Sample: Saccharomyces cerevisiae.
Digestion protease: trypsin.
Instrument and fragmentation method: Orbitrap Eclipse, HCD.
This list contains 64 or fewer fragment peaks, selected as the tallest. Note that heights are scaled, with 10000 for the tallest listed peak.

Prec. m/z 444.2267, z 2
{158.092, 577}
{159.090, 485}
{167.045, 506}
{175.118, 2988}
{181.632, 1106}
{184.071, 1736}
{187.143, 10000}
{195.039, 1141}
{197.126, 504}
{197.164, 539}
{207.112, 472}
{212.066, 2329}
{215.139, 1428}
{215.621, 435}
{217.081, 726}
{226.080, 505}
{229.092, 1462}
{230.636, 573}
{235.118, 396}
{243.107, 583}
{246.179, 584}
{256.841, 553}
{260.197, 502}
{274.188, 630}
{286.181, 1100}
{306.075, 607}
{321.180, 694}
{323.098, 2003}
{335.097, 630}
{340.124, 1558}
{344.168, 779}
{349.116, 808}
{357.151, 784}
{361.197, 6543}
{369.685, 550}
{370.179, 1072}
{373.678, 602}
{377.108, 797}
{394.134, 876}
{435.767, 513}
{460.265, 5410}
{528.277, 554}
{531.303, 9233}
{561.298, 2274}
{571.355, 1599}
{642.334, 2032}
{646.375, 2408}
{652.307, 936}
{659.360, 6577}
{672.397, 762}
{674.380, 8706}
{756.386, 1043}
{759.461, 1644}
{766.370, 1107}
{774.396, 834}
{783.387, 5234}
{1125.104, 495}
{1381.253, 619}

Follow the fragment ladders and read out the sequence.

A neutral mass of 886.439 Da follows from the precursor at m/z 444.2267 with charge 2+.

y series | from C-terminus | start H2O + H+ (19.018):
y1 175.118: +156.100 = R
y2 361.197: +186.079 = W
y3 460.265: +99.068 = V
y4 531.303: +71.038 = A
y5 659.360: +128.057 = Q
Step from the last y ion to MH+: 228.09 = possibly M + P, or N + N

Reading the b ions from the N-terminus, with a proton (1.007) as the start:
b2 229.092: +228.085 = possibly M + P, or N + N
b3 357.151: +128.059 = Q

So far the sequence reads (228.085 Da)QAVWR, with masses in place of the unread parts.

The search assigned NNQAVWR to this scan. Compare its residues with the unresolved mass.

NN weighs 228.086, for the gap of 228.085.
The whole peptide comes to 886.441 Da, against 886.439 measured.

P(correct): 99%
Annotated peaks: y1-17 = 158.092, imm W = 159.090, y1 = 175.118, b2-17 = 212.066, b2 = 229.092, int(NQ) = 243.107, b3-17 = 340.124, y2-17 = 344.168, b3 = 357.151, y2 = 361.197, y3 = 460.265, y4 = 531.303, y5-17 = 642.334, y5 = 659.360